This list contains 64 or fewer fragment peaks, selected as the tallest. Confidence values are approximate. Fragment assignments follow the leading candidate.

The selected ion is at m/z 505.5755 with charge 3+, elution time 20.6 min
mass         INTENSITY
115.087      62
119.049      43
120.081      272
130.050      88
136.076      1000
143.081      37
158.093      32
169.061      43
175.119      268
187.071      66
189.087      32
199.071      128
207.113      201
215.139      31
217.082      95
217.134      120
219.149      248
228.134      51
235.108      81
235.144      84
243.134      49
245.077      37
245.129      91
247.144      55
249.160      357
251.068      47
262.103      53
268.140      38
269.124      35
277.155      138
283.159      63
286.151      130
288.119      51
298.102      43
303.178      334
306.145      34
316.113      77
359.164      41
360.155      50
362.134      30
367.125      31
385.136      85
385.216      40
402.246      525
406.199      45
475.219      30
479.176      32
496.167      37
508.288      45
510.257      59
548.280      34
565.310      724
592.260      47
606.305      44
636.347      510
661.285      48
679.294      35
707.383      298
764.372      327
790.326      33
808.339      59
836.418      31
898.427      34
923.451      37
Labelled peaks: 115.087 AA-28 internal, 136.076 imm(Y), 143.081 AA internal, 158.093 y1-17, 169.061 EG-18 internal, 175.119 y1, 187.071 EG internal, 189.087 ES-28 internal, 199.071 ES-18 internal, 207.113 AY-28 internal, 215.139 IE-28 internal, 217.082 ES internal, 228.134 VQ internal, 235.108 AY internal, 243.134 IE internal, 249.160 a2, 277.155 b2, 283.159 y4^2+, 286.151 y2-17, 288.119 SEA internal, 298.102 EGE-18 internal, 303.178 y2, 306.145 AAY internal, 316.113 EGE internal, 385.216 y3-17, 402.246 y3, 406.199 b3, 548.280 y4-17, 565.310 y4, 592.260 b5, 636.347 y5, 661.285 b6-18, 679.294 b6, 707.383 y6, 790.326 b7-18, 808.339 b7, 836.418 y7, 923.451 y8
First choice: YIEGESEAAYVQR
Estimated confidence: firm
Modified residues: none
Formula: C66H99N17O24
Theoretical neutral mass: 1513.7049 Da
Error: -0.1 ppm
Backbone bonds with an ion: 10 of 12
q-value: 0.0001
Taxon: Myxococcus xanthus

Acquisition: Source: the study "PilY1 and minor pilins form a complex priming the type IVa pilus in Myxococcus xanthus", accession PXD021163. The specimen is from Myxococcus xanthus DK 1622. Sample conditions: strain: DK1622 derivative. Enzyme: trypsin. Which instrument? Q Exactive.